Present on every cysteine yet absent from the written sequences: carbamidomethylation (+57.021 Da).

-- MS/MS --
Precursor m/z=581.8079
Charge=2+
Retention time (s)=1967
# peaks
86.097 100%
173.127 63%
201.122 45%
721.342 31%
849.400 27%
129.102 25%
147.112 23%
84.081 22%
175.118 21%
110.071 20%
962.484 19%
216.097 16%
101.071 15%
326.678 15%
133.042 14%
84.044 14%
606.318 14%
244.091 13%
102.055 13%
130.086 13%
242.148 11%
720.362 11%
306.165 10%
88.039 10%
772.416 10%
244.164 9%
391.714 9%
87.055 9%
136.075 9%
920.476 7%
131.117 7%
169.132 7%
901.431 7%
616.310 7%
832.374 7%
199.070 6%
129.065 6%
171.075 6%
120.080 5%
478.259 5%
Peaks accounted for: 175.118 -> y1 | 478.259 -> y4 | 606.318 -> y5 | 721.342 -> y6 | 849.400 -> y7 | 962.484 -> y8 | 201.122 -> b2 | 832.374 -> y7-NH3 | 173.127 -> a2 | 216.097 -> int QD-CO | 242.148 -> int LQ | 244.091 -> int QD | 84.044 -> immonium Q-NH3 | 86.097 -> immonium L/I | 88.039 -> immonium D | 101.071 -> immonium Q
Sequence: SLLQDQTTTR - 99%
Precursor mass error: +2.0 ppm; Intensity explained: 60%; Cleavages seen: 6 of 9; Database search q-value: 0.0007; Order not fixed by the main ion series: S1-L2

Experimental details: The specimen is from Sparus aurata. Proteolysis: trypsin. Instrument = Q Exactive.